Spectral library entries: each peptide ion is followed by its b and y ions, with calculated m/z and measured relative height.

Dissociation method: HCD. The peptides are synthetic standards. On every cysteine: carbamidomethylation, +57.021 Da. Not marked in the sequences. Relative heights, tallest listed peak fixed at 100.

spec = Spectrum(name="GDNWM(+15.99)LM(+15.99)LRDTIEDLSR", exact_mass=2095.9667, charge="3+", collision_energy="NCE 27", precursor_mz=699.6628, mzs=[173.056,175.119,262.151,287.099,375.235,473.178,490.262,552.786,609.328,619.305,620.213,632.776,682.846,732.389,739.388,812.905,833.436,905.945,948.463,962.966], intensities=[11,7,2,16,13,8,7,22,28,23,5,3,41,12,92,100,7,49,7,15], ion=["b2","y1","y2","b3","y3","b4","y4","y9 2+","y10 2+","y5","b5","b10 2+","y11 2+","y6","y12 2+","y13 2+","y7","y14 2+","y8","y15 2+"])

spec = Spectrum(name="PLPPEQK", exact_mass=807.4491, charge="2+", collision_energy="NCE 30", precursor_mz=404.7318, mzs=[147.113,211.144,275.171,299.663,404.214,501.267,598.320], intensities=[27,23,5,33,5,22,100], ion=["y1","b2","y2","y5 2+","y3","y4","y5"])

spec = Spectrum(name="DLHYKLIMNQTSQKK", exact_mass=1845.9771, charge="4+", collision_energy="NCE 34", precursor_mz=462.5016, mzs=[147.113,229.118,245.653,275.208,296.177,329.171,338.853,360.206,366.177,385.713,403.266,417.227,440.255,442.255,482.748,490.298,494.610,507.776,529.241,539.290,540.296,564.797,591.346,595.832,628.826,657.336,659.879,719.405,770.420,833.448,883.504,964.488,1014.544], intensities=[79,14,9,53,10,8,2,2,90,22,16,24,2,23,56,100,4,12,20,27,34,12,57,11,5,18,6,12,18,20,8,9,3], ion=["y1","b2","y4 2+","y2","y5 2+","b5 2+","b8 3+","y6 2+","b3","b6 2+","y3","y7 2+","y11 3+","b7 2+","y8 2+","y4","y12 3+","b8 2+","b4","y9 2+","y13 3+","b9 2+","y5","y10 2+","b10 2+","b5","y11 2+","y6","b6","y7","b7","y8","b8"])

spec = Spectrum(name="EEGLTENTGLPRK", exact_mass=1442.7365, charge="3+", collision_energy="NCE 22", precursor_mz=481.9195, mzs=[147.113,200.637,257.179,259.092,285.690,303.214,316.114,336.214,393.235,400.267,429.198,457.756,508.280,513.351,530.246,564.822,570.372,593.333,657.854,659.288,671.420,773.331,785.463,914.505,931.400,1015.553], intensities=[1,1,1,3,1,1,1,1,5,3,1,17,100,1,1,5,2,37,2,1,1,1,1,1,1,1], ion=["y1","y3 2+","y4 2+","b2","y5 2+","y2","b3","y6 2+","y7 2+","y3","b4","y8 2+","y9 2+","y4","b5","y10 2+","y5","y11 2+","y12 2+","b6","y6","b7","y7","y8","b9","y9"])

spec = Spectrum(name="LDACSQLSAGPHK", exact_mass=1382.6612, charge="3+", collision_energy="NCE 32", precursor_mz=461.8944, mzs=[147.113,191.116,229.118,255.145,284.172,298.661,300.155,381.224,438.246,460.186,462.749,509.283,542.764,547.218,578.282,596.315,635.796,675.277,709.399,837.458,924.490,1084.520], intensities=[16,2,36,2,12,5,8,19,34,10,5,36,23,5,16,100,11,12,51,14,41,5], ion=["y1","y3 2+","b2","y5 2+","y2","y6 2+","b3","y3","y4","b4","y9 2+","y5","y10 2+","b5","y11 2+","y6","y12 2+","b6","y7","y8","y9","y10"])

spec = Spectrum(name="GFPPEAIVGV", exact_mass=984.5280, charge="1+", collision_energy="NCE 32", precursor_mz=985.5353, mzs=[205.097,274.176,302.150,399.203,528.245,599.282,712.366,781.445,811.435,868.456], intensities=[2,1,3,1,2,15,20,100,14,2], ion=["b2","y3","b3","b4","b5","b6","b7","y8","b8","b9"])

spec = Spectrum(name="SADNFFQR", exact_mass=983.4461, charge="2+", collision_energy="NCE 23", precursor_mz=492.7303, mzs=[159.076,175.119,274.103,299.161,303.178,356.182,388.146,413.696,449.214,450.246,535.215,597.314,682.283,711.357,810.342,826.384,897.421], intensities=[56,20,20,1,21,2,9,14,9,65,13,35,2,35,5,100,3], ion=["b2","y1","b3","y4 2+","y2","y5 2+","b4","y6 2+","y7 2+","y3","b5","y4","b6","y5","b7","y6","y7"])

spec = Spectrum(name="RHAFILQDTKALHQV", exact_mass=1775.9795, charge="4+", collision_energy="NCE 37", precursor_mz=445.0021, mzs=[118.086,147.587,246.145,256.640,294.167,313.182,347.189,348.214,365.204,369.724,383.204,398.737,433.753,491.267,496.288,511.288,512.273,520.280,567.325,576.822,625.357,633.364,641.357,695.420,697.899,738.441,766.428,796.468,866.500,911.495,981.526,1039.553,1082.574], intensities=[5,18,10,17,50,9,4,2,71,3,25,4,1,2,8,4,100,2,14,4,61,3,9,5,2,19,4,3,2,7,5,2,2], ion=["y1","b2 2+","y2","b4 2+","b2","b5 2+","y9 3+","y6 2+","b3","b6 2+","y3","y7 2+","b7 2+","b8 2+","y4","b13 3+","b4","y9 2+","y5","y10 2+","b5","y11 2+","b11 2+","y6","b12 2+","b6","b13 2+","y7","b7","y8","b8","y9","b9"])

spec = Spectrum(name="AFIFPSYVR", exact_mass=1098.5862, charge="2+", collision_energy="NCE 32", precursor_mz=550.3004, mzs=[175.119,219.113,311.171,332.197,524.283,621.336,768.404,826.413,881.488], intensities=[21,49,19,16,6,100,49,14,32], ion=["y1","b2","y5 2+","b3","y4","y5","y6","b7","y7"])

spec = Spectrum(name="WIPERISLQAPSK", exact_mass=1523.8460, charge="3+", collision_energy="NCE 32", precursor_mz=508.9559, mzs=[147.113,234.145,300.171,331.198,402.235,500.301,530.293,564.822,613.349,643.377,669.891,730.409,843.493,999.595], intensities=[4,3,4,16,5,3,1,1,100,1,6,1,1,1], ion=["y1","y2","b2","y3","y4","y9 2+","y5","y10 2+","y11 2+","y6","y12 2+","y7","y8","y9"])

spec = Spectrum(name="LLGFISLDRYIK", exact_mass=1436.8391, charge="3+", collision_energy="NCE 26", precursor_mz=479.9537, mzs=[147.113,227.175,284.197,431.265,447.756,504.298,577.832,579.361,606.343,662.885,694.388,807.472,894.504], intensities=[4,12,1,1,3,8,4,2,100,27,2,1,6], ion=["y1","b2","b3","b4","y7 2+","y8 2+","y9 2+","y4","y10 2+","y11 2+","y5","y6","y7"])

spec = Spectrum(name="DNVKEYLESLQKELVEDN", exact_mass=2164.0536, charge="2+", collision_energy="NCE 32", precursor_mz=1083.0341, mzs=[133.061,230.077,248.088,329.146,377.130,457.241,476.199,586.283,589.283,749.346,788.896,845.438,846.420,862.430,894.973,918.965,959.494,974.479,991.473,1017.007,1078.505,1087.563,1174.595,1191.589,1319.648], intensities=[16,100,16,32,14,10,10,44,5,23,42,24,24,19,10,8,7,11,21,17,8,8,14,7,8], ion=["y1","b2","y2","b3","y3","b4","y4","b5","y5","b6","b13 2+","b14 2+","y7","b7","b15 2+","y15 2+","b16 2+","y8","b8","b17 2+","b9","y9","y10","b10","b11"])